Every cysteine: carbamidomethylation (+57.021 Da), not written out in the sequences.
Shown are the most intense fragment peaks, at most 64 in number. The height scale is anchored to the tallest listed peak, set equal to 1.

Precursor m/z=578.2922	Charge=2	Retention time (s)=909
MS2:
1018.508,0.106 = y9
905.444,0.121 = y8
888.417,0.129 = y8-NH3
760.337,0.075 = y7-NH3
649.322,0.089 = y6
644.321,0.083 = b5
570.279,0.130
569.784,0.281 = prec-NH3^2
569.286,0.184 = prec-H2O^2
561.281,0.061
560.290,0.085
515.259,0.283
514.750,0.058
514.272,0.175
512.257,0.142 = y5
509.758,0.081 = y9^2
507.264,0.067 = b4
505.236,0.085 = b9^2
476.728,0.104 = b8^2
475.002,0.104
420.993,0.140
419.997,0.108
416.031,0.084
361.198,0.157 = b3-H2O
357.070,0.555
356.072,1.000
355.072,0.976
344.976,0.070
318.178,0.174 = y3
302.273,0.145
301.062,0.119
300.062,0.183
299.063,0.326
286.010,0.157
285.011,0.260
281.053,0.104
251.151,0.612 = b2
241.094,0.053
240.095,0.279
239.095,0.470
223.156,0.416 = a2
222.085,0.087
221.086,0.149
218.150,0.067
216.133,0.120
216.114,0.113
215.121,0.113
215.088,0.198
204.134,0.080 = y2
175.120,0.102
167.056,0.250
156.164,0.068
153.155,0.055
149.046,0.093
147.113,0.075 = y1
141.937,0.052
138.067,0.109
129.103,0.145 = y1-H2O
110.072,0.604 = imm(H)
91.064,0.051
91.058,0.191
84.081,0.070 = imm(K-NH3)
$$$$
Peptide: HLQQHGHNGK 99%
Chemical formula: C48H74N20O14; Calculated mass: 1154.5693 Da; Precursor error: +0.4 ppm; Explained intensity: 33%; From protein: RNA helicase (Esi_0104_0010, D7FGZ5); Protein positions: 364-373; Species: Ectocarpus siliculosus; Measured neutral mass: 1154.570 Da

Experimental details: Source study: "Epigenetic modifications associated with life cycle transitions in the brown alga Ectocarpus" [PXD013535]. Sample organism: Ectocarpus siliculosus. Experimental condition: strain: Ec32; material: histones from isolated nuclei; extract: acid-extracted histones, SDS-PAGE gel band, protease digest. Digested with trypsin. Instrument and fragmentation method: Q Exactive HF-X, HCD.